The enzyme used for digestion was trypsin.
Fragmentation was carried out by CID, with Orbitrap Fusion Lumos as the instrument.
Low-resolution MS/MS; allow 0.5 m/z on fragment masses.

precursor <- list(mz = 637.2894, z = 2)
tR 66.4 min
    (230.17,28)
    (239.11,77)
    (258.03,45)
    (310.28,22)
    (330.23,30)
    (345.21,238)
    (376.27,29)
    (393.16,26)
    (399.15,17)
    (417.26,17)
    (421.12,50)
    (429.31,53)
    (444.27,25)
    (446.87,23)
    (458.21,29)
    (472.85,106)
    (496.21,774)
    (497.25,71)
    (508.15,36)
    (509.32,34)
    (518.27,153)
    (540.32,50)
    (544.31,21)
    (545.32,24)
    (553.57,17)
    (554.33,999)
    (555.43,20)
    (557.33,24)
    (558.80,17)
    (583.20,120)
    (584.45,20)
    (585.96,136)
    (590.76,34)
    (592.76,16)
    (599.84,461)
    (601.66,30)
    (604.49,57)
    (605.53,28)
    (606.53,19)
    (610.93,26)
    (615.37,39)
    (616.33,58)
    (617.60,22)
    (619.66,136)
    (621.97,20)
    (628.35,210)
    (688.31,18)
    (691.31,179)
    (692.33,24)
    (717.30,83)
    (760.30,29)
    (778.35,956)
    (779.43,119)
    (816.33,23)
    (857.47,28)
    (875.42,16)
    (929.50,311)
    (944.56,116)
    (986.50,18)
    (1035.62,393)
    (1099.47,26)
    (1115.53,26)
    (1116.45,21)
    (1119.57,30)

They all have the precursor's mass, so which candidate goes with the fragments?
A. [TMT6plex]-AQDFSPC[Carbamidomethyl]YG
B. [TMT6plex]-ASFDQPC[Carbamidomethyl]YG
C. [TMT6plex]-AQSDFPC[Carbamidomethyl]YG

A

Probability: 99%
Peak identities:
| m/z | ion |
|---|---|
| 778.35 | b5+ |
| 496.21 | y4+ |
| 1035.62 | b7+ |
| 628.35 | prec-H2O++ |
| 691.31 | b4+ |
| 583.20 | y5+ |
| 779.43 | b5+ 13C |
| 239.11 | y2+ |
| 497.25 | y4+ 13C |
| 429.31 | b2+ |
| 760.30 | b5-H2O+ |
| 857.47 | b6-H2O+ |
| 692.33 | b4+ 13C |
| 544.31 | b3+ |
| 399.15 | y3+ |
| 875.42 | b6+ |